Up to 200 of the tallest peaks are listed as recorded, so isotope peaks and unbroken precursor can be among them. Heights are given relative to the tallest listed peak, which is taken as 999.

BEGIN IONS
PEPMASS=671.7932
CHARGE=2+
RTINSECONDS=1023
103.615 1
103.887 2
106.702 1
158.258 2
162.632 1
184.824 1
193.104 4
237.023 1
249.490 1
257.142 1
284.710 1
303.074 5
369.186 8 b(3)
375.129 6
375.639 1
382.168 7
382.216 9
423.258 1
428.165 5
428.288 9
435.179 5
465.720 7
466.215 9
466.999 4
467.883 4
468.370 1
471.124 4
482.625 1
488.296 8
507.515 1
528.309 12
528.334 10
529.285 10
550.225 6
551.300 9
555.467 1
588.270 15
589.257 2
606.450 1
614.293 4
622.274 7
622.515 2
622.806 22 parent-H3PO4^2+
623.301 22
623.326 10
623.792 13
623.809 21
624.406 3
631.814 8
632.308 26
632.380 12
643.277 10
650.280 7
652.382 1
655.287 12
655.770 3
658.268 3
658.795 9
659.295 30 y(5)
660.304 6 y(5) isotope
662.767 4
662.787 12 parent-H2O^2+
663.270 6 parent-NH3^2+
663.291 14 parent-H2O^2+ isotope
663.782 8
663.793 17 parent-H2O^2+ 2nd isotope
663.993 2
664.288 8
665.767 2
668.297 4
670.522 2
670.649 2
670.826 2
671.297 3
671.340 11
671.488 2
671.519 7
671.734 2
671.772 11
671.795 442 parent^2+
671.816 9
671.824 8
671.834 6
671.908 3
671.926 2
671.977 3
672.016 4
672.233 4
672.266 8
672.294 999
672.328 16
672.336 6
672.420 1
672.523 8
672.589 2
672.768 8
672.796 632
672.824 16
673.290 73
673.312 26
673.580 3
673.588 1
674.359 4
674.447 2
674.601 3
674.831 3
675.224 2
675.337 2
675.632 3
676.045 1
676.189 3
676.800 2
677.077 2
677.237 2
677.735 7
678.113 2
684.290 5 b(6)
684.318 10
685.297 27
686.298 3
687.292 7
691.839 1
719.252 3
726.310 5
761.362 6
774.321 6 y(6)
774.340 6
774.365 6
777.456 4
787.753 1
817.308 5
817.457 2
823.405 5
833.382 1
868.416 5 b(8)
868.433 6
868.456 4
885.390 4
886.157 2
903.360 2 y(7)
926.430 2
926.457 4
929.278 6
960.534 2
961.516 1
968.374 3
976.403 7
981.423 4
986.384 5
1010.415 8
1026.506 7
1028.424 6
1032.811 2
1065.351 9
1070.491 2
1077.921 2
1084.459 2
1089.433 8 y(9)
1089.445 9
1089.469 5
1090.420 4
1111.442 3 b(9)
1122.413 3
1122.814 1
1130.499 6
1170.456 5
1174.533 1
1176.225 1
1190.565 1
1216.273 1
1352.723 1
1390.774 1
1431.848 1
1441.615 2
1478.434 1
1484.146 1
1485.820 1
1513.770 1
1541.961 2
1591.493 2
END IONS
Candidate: PRDAEDAIY[Phospho]GR
Match confidence: favoured

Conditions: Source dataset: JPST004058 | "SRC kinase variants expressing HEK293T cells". The sample under study is from Homo sapiens. Recorded for this sample: strain: HEK293T; material: cell lysate; extract: TiO2 phosphopeptide enrichment. The peptides result from digestion with trypsin.